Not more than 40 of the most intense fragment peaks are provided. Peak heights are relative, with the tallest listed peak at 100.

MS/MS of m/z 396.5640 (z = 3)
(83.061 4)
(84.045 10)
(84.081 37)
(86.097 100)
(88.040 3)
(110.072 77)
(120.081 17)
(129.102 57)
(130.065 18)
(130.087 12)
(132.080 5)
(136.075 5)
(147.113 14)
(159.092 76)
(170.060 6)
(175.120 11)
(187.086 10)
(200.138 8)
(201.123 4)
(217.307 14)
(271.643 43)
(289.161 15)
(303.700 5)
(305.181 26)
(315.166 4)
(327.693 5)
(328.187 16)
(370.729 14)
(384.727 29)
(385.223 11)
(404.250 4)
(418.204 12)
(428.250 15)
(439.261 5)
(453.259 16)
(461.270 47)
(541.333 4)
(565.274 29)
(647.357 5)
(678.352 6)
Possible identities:
- AKIDIWGVGTK (prob. 0.99)
PTMs: none
Molecular formula: C55H90N14O15
Monoisotopic mass: 1186.6710 Da
Error: -0.7 ppm
Explained intensity: 52%
Cleavages seen: 7 of 10
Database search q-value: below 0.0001
Order taken from the database: A1-K2, I3-D4, G9-T10
Ion assignments: 84.081 (K-NH3 immonium) | 86.097 (L/I immonium) | 88.040 (D immonium) | 129.102 (y1-H2O) | 130.087 (y1-NH3) | 147.113 (y1) | 159.092 (W immonium) | 200.138 (b2) | 305.181 (y3) | 315.166 (int GVGT) | 404.250 (y4) | 428.250 (b4) | 461.270 (y5) | 541.333 (b5) | 647.357 (y6)

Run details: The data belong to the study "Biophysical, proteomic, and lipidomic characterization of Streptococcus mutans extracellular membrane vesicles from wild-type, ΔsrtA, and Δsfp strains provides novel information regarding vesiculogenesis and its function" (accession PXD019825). The sample derives from Streptococcus mutans serotype C. Recorded for this sample: material: cytoplasmic membrane; medium: Terleckyj defined medium; genotype: srtA deletion. enzyme=trypsin. The instrument used was Q Exactive HF.